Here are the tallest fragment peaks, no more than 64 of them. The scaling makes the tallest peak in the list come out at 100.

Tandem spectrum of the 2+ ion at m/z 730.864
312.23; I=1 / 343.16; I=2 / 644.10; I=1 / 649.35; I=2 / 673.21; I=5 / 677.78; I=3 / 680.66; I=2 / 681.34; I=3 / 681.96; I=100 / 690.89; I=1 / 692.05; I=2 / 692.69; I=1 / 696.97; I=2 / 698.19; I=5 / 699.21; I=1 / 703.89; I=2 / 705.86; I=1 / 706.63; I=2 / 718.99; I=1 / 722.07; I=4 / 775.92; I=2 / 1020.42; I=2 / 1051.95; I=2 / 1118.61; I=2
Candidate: (+229.16)-IPNANVSGS(+79.97)HR (low) / (+229.16)-IPNANVS(+79.97)GSHR (low)
From protein: A-type voltage-gated potassium channel KCND2 (Kcnd2, Q9Z0V2)
Protein positions: 540-550
Protein's organism: Mus musculus
Precursor neutral mass: 1459.713 Da
Labelled peaks for the first candidate:
312.23; I=1 = n/a / 343.16; I=2 = b1 / 644.10; I=1 = n/a / 649.35; I=2 = n/a / 673.21; I=5 = n/a / 677.78; I=3 = n/a / 680.66; I=2 = n/a / 681.34; I=3 = n/a / 681.96; I=100 = precursor-H3PO4²⁺ / 690.89; I=1 = n/a / 692.05; I=2 = n/a / 692.69; I=1 = n/a / 696.97; I=2 = n/a / 698.19; I=5 = n/a / 699.21; I=1 = n/a / 703.89; I=2 = n/a / 705.86; I=1 = n/a / 706.63; I=2 = n/a / 718.99; I=1 = n/a / 722.07; I=4 = n/a / 775.92; I=2 = n/a / 1020.42; I=2 = y10-H3PO4 / 1051.95; I=2 = n/a / 1118.61; I=2 = y10

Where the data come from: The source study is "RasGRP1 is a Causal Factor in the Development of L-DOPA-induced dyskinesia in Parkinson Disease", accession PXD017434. Sample source (organism): Mus musculus. Sample details: material: striatum; treatment: L-DOPA; extract: phosphopeptide enrichment (Fe-NTA). Digestion was done with trypsin. The measurements used Orbitrap Fusion as the mass spectrometer and CID for fragmentation. Fragments were measured at unit resolution, so match them within 0.5 m/z.